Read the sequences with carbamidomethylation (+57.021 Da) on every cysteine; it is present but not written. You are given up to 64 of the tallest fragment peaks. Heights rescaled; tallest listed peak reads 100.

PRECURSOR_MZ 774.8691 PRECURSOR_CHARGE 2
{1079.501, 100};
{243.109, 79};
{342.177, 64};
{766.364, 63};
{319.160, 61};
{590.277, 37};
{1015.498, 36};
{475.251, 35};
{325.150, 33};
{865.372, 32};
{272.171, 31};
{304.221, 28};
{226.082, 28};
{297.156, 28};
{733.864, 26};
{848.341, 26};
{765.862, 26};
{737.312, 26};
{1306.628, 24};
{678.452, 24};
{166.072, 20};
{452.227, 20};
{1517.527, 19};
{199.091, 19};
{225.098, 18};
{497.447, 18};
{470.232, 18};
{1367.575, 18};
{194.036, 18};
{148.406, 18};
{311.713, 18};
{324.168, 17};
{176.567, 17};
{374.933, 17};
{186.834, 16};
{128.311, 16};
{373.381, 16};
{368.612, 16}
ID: QNVQTLQM[+15.9949]N[+0.9840]GVGDK
Estimated probability: 0.99
PTMs: oxidation on M8 and deamidation on N9 | Formula: C62H105N19O25S | Mass error: -0.9 ppm | Protein: Virginiamycin B lyase (sll0173, Q55557) | Position in protein: 321-334 | Organism: Synechocystis sp. | Residues the ladder does not order: Q1-N2, T5-L6, G10-V11, G12-K14
Labelled peaks: 225.098 [b2-18], 226.082 [b2-17], 243.109 [b2], 319.160 [y3], 324.168 [b3-18], 325.150 [b3-17], 342.177 [b3], 452.227 [b4-18], 470.232 [b4], 475.251 [y5], 590.277 [y6], 737.312 [y7], 765.862 [prec-18^2], 766.364 [prec-17^2], 848.341 [y8-17], 865.372 [y8], 1015.498 [y10-64], 1079.501 [y10], 1306.628 [y12]

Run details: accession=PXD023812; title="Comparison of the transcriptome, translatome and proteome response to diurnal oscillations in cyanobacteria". Sample species: Synechocystis sp. PCC 6803 substr. GT-I. Protease used: trypsin. The fragmentation method was HCD, and the measurements were made on Q Exactive HF.